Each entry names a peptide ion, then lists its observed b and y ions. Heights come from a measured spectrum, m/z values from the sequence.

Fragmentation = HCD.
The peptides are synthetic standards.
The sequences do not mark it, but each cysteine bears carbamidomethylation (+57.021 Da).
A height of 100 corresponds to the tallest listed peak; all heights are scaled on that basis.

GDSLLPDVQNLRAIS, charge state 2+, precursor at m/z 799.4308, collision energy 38
106.050 : 0.3 "y1";
173.056 : 6.7 "b2";
219.134 : 0.7 "y2";
260.088 : 49.8 "b3";
373.172 : 18.5 "b4";
446.272 : 6.5 "y4";
486.256 : 2.4 "b5";
556.807 : 3.5 "y10^2+";
559.356 : 5.3 "y5";
613.349 : 0.4 "y11^2+";
673.399 : 7.7 "y6";
801.458 : 10.9 "y7";
900.526 : 36.6 "y8";
1015.553 : 10.5 "y9";
1112.606 : 100.0 "y10";
1225.690 : 8.4 "y11";
1308.691 : 0.3 "b12";
1338.774 : 0.4 "y12"

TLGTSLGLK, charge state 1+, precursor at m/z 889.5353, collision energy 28
147.113 : 10.6 "y1";
215.139 : 10.5 "b2";
260.197 : 8.1 "y2";
272.160 : 9.0 "b3";
317.218 : 87.9 "y3";
373.208 : 7.4 "b4";
430.302 : 62.5 "y4";
460.240 : 10.2 "b5";
517.334 : 63.0 "y5";
573.324 : 13.8 "b6";
618.382 : 23.9 "y6";
630.346 : 23.3 "b7";
675.404 : 100.0 "y7";
743.430 : 22.8 "b8";
788.488 : 12.9 "y8"

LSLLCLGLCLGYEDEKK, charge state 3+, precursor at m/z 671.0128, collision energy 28
147.113 : 23.5 "y1";
201.123 : 42.3 "b2";
275.208 : 9.8 "y2";
314.207 : 21.6 "b3";
427.292 : 9.2 "b4";
491.248 : 6.1 "y8^2+";
519.277 : 7.3 "y4";
712.858 : 21.6 "y12^2+";
792.873 : 100.0 "y13^2+";
849.415 : 66.8 "y14^2+";
868.405 : 33.9 "y7";
905.958 : 53.9 "y15^2+";
949.474 : 77.3 "y16^2+";
981.489 : 13.0 "y8";
1311.625 : 9.9 "y11"

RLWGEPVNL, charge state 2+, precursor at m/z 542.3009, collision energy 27
132.102 : 13.2 "y1";
246.145 : 42.3 "y2";
270.192 : 3.4 "b2";
321.672 : 3.5 "b5^2+";
370.198 : 16.6 "b6^2+";
419.732 : 3.4 "b7^2+";
442.266 : 18.1 "y4";
456.272 : 7.3 "b3";
476.754 : 8.1 "b8^2+";
513.293 : 2.8 "b4";
642.336 : 100.0 "b5";
739.389 : 4.8 "b6";
838.457 : 91.0 "b7";
952.500 : 25.0 "b8"

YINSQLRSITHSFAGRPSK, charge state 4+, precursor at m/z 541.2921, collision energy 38
147.113 : 49.9 "y1";
277.155 : 8.7 "b2";
331.198 : 9.0 "y3";
493.762 : 23.7 "y9^2+";
544.320 : 18.5 "y5";
591.324 : 13.1 "y16^3+";
615.357 : 52.7 "y6";
629.338 : 62.9 "y17^3+";
667.033 : 15.3 "y18^3+";
762.426 : 69.0 "y7";
849.458 : 100.0 "y8";
886.482 : 13.4 "y16^2+";
943.503 : 21.5 "y17^2+";
986.517 : 10.9 "y9"

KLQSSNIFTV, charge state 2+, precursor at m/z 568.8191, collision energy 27
118.086 : 10.9 "y1";
219.134 : 85.8 "y2";
242.186 : 2.4 "b2";
329.680 : 0.8 "b6^2+";
366.202 : 9.6 "y3";
370.245 : 6.8 "b3";
386.222 : 8.8 "b7^2+";
457.277 : 2.0 "b4";
459.756 : 5.2 "b8^2+";
510.280 : 39.6 "b9^2+";
544.309 : 2.1 "b5";
658.352 : 25.9 "b6";
771.436 : 100.0 "b7";
918.504 : 84.7 "b8";
1019.552 : 15.9 "b9"

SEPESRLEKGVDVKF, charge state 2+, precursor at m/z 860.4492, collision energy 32
217.082 : 32.7 "b2";
294.181 : 73.0 "y2";
393.250 : 36.3 "y3";
664.328 : 35.3 "b12^2+";
752.412 : 54.4 "y13^2+";
777.910 : 100.0 "b14^2+";
928.437 : 25.4 "b8";
1056.532 : 17.0 "b9";
1113.553 : 13.8 "b10";
1327.649 : 96.3 "b12";
1426.717 : 30.4 "b13"